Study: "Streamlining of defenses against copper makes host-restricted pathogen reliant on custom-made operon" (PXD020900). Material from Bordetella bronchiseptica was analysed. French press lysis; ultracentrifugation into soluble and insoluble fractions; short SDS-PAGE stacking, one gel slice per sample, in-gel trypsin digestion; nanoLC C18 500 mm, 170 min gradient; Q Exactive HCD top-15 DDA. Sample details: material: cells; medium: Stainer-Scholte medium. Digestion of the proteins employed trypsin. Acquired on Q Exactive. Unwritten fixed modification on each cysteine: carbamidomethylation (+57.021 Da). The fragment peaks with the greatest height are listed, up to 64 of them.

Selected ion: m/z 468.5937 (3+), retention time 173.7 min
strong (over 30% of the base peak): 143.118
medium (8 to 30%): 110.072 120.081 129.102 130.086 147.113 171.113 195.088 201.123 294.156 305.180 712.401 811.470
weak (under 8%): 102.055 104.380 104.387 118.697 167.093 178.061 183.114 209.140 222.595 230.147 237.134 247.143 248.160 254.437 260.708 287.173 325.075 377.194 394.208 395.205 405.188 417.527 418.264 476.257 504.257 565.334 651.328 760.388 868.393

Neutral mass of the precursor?
Applying (m/z − 1.00728) × 3 yields 1402.759 Da.

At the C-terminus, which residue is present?
K, lysine.

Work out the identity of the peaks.
y1 +K 147.113 | y2 +T 248.160 | y3 +G 305.180 | y4 +L 418.264 | y5 +F 565.334 | y6 +F 712.401 | y7 +V 811.470 | b2 +GI 171.113 | y1-18 129.102 | y1-17 130.086 | y2-18 230.147 | y3-18 287.173 | y4-17^2 201.123 | a2 143.118 | int(GH-28) 167.093 | int(GH) 195.088 | int(HV-28) 209.140 | int(HV) 237.134 | int(VF) 247.143 | int(VGH) 294.156 | imm(E) 102.055 | imm(H) 110.072 | imm(F) 120.081

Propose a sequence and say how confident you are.
GIEVGHVFFLGTK, 99%

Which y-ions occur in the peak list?
y1, y2, y3, y4, y5, y6 and y7.

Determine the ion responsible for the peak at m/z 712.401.
Ion: y6. m/z: 712.401. Corresponds to the last 6 residues (FFLGTK), charge 1+.

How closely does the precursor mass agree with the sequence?
Against the calculated m/z of 468.5942, the error is -1.1 ppm.